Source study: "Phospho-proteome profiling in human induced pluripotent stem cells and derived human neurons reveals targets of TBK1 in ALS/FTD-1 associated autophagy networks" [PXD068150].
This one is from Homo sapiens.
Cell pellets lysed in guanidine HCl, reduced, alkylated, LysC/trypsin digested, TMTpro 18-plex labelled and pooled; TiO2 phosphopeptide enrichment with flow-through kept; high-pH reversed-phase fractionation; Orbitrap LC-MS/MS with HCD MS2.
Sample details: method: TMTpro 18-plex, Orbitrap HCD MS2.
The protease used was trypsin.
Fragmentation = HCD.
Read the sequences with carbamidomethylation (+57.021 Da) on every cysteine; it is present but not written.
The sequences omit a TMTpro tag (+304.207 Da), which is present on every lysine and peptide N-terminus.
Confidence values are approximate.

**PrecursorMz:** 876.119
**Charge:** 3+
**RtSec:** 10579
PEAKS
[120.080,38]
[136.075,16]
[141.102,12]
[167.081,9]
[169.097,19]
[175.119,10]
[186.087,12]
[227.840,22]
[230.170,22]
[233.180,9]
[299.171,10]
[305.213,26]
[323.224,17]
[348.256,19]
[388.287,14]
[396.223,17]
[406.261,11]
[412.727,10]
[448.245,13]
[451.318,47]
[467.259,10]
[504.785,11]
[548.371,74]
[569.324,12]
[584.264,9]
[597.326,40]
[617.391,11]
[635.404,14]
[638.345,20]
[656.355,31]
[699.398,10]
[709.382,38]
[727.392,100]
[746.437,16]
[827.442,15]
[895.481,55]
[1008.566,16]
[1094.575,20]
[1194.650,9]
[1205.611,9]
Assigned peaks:
- imm(F), 120.080
- imm(Y), 136.075
- int AP-CO, 141.102
- int AP, 169.097
- int NA, 186.087
- int AIN, 299.171
- whole tag, 305.213
- int PAIN, 396.223
- b1+, 406.261
- y1+, 451.318
- int PAINA, 467.259
- y2+, 548.371
- b2+, 569.324
- y3-H2O+, 617.391
- y3+, 635.404
- b3-H2O+, 638.345
- b3+, 656.355
- a4+, 699.398
- b4-H2O+, 709.382
- b4+, 727.392
- y4-H2O+, 746.437
- b6+, 895.481
- b7+, 1008.566
- y8-H3PO4+, 1094.575
Rank 1: TYSAPAINAIQGGS(ph)FESPK (confidence 70%) or TYSAPAINAIQGGSFES(ph)PK (confidence 30%)
Protein match: Oxysterol-binding protein-related protein 3 (OSBPL3, Q9H4L5); Measured neutral mass: 2625.335 Da